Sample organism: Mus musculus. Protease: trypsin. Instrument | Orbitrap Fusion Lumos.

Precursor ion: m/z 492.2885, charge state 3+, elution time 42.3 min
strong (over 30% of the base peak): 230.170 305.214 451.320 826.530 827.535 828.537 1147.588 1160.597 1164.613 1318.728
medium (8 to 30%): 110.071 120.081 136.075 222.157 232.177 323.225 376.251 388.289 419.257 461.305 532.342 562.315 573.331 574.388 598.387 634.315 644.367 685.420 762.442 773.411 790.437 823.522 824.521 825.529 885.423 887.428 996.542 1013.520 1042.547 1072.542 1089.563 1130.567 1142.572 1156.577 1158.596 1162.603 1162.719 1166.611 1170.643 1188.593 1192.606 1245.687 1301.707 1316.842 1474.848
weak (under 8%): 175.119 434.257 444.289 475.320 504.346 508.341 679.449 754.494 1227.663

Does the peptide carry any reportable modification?
Yes. On the peptide: a TMTpro tag on the N-terminus and a TMTpro tag on K7.

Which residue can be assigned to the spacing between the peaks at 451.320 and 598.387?
Gap 147.067: phenylalanine (F), residue mass 147.068.

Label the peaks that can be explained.
immonium F 120.081
whole tag 305.214
y5-H2O 2+ 434.257
y1 451.320
b2-NH3 573.331
y2 598.387
b3-NH3 644.367
y3 685.420
a4 762.442
b4-NH3 773.411
b4 790.437
y6-H2O 996.542
precursor 1474.848

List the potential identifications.
(+304.21)-REAESFK(+304.21)
Conf.: highly likely

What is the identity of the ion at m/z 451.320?
Ion: y1. m/z: 451.320. Corresponds to the last residue (K), charge 1+.

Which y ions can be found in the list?
y1, y2 and y3.

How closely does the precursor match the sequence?
m/z calculated: 492.2885. Resulting error: 0.0 ppm.

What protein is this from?
DnaJ homolog subfamily C member 7 (Dnajc7, Q9QYI3), residues 26 to 32.